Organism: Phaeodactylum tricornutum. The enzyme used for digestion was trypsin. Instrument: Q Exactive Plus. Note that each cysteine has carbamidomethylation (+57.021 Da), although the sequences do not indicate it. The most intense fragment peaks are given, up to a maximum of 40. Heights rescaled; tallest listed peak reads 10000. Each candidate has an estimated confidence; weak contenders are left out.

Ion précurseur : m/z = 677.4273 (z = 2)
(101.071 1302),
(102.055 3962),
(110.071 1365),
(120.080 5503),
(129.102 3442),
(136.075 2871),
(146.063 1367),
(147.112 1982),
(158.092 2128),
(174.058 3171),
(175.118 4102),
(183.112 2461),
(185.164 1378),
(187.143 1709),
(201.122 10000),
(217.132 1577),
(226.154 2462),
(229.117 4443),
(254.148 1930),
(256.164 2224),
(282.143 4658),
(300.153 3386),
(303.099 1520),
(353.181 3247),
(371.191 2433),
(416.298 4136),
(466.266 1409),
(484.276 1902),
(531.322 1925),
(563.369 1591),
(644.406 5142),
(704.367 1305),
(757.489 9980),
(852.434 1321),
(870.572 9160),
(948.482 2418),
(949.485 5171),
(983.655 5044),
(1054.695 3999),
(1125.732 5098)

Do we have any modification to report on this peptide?
No modification to report.

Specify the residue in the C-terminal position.
Arginine, i.e. R.

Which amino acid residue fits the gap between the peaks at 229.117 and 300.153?
Gap: 71.036 | Match: alanine (A) | Residue mass: 71.037

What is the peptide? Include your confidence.
EVAALLLIDKLR, probability 99%

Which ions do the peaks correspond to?
201.122 a2; 757.489 y6; 870.572 y7; 644.406 y5; 1125.732 y10; 983.655 y8; 282.143 b3-H2O; 229.117 b2; 416.298 y3; 175.118 y1; 1054.695 y9; 102.055 a1; 300.153 b3; 353.181 b4-H2O; 371.191 b4; 256.164 int AAL; 158.092 y1-NH3; 531.322 y4; 484.276 b5; 563.369 y10++; 466.266 b5-H2O

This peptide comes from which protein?
Rubisco expression protein (cbbX, A0A6B9XT36), residues 40 to 51.

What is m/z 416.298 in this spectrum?
The ion y3 accounts for m/z 416.298: the last 3 residues (KLR), charge 1+.

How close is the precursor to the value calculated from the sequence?
Taking 677.4268 as the calculated m/z, the error equals +0.7 ppm.

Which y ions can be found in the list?
y1, y3, y4, y5, y6, y7, y8, y9 and y10.